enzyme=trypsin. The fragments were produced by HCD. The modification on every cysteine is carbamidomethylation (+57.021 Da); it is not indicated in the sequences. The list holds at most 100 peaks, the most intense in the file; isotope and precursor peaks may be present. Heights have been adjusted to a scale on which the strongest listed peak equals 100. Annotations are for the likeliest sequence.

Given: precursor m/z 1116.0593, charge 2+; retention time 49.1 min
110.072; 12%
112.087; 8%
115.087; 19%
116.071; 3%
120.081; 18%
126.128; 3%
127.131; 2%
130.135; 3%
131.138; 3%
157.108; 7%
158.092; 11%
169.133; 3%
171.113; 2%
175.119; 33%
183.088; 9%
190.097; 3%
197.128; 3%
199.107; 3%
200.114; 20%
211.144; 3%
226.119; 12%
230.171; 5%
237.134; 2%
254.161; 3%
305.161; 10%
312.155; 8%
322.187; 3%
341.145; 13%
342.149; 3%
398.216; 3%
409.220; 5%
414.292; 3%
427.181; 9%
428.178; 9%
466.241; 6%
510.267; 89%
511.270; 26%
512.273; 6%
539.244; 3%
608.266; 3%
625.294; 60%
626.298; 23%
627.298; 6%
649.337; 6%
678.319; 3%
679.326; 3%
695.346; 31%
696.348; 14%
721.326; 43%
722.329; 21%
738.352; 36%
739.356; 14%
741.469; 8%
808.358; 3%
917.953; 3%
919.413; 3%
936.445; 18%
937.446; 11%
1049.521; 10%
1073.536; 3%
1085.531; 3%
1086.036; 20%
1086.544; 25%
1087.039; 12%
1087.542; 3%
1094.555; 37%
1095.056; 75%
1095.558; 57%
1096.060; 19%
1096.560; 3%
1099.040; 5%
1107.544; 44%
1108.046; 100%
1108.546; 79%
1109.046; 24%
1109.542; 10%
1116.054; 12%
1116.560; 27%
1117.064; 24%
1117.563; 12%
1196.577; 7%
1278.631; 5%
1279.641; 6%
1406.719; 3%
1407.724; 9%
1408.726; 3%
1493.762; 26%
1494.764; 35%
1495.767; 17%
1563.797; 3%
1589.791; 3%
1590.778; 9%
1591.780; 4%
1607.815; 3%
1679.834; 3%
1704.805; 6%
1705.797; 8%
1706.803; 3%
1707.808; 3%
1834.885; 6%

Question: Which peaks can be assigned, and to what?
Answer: 175.119 y1 +R; 322.187 y2 +F; 409.220 y3 +S; 510.267 y4 +T; 625.294 y5 +D; 936.445 y8 +PVD; 1049.521 y9 +L; 1406.719 y12 +PIF; 1493.762 y13 +S; 200.114 b1 +(+43.01)-R; 398.216 b3 +PT; 738.352 b6 +PQD; 157.108 y1-H2O; 158.092 y1-NH3; 305.161 y2-NH3; 608.266 y5-NH3; 919.413 y8-NH3; 1590.778 y14-H2O; 721.326 b6-NH3; 808.358 b7-NH3; 1589.791 b14-NH3; 1107.544 precursor-NH3++; 1116.054 precursor++; 169.133 internal-PV-CO; 171.113 internal-PT-CO; 197.128 internal-PV; 199.107 internal-PT; 211.144 internal-PI; 226.119 internal-PQ; 312.155 internal-PVD; 341.145 internal-PQD; 427.181 internal-PVDD; 428.178 internal-PQDS; 539.244 internal-PTPQD; 112.087 imm(R-NH3); 120.081 imm(F); 342.149 internal-PQD M+1; 511.270 y4 M+1; 512.273 y4 M+2; 626.298 y5 M+1; 627.298 y5 M+2; 722.329 b6-NH3 M+1; 739.356 b6 M+1; 937.446 y8 M+1; 1108.046 precursor-NH3++ M+1; 1108.546 precursor-NH3++ M+2; 1109.046 precursor-NH3++ M+3; 1116.560 precursor++ M+1; 1117.064 precursor++ M+2; 1117.563 precursor++ M+3; 1494.764 y13 M+1; 1495.767 y13 M+2; 1591.780 y14-H2O M+1

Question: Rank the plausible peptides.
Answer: (+43.01)-RPTPQDSPIFLPVDDTSFR
P(correct): 0.99